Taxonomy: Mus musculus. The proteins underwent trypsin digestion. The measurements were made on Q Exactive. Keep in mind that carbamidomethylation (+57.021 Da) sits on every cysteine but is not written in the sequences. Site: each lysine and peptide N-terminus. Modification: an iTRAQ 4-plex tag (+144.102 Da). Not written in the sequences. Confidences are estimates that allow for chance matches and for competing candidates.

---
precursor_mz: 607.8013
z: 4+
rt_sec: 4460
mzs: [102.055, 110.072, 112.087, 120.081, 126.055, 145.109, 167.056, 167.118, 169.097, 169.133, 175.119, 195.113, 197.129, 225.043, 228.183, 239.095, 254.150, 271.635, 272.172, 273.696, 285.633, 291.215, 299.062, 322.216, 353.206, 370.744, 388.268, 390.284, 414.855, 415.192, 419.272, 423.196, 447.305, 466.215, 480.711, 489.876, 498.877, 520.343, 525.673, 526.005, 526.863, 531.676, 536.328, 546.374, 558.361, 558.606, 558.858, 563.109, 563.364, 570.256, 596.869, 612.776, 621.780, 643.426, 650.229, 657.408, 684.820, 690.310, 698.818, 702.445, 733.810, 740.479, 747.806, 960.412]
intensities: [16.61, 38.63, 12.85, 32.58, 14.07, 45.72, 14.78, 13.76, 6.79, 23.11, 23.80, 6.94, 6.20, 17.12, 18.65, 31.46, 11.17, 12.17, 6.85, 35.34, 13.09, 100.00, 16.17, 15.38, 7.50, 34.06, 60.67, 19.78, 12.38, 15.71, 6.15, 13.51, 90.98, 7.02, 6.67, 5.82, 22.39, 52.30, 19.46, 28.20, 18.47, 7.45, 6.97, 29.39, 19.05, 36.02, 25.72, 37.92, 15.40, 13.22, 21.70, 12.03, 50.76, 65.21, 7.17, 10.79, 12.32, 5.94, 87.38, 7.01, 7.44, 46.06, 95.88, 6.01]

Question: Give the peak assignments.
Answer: 291.215 = y1 +K | 390.284 = y2 +V | 447.305 = y3 +G | 546.374 = y4 +V | 643.426 = y5 +P | 322.216 = y5++ | 740.479 = y6 +P | 370.744 = y6++ | 419.272 = y7++ +P | 353.206 = b2 +AH | 570.256 = b4 +GC | 285.633 = b4++ | 423.196 = b6++ +FQ | 960.412 = b7 +D | 480.711 = b7++ | 747.806 = b12++ | 498.877 = b12+++ | 621.780 = b10-H3PO4++ | 698.818 = b12-H3PO4++ | 167.118 = int PP-CO | 169.133 = int PV-CO | 195.113 = int PP | 197.129 = int PV | 254.150 = int PVG | 110.072 = H immonium | 112.087 = R-NH3 immonium | 120.081 = F immonium | 145.109 = whole tag

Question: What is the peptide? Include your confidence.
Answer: AHGCFQDGRS[Phospho]PGPPPPVGVK, probability 99%

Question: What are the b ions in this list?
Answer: b2, b4, b6, b7 and b12.

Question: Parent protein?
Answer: Probable E3 ubiquitin-protein ligase IRF2BPL (Irf2bpl, Q8K3X4), residues 60 to 79.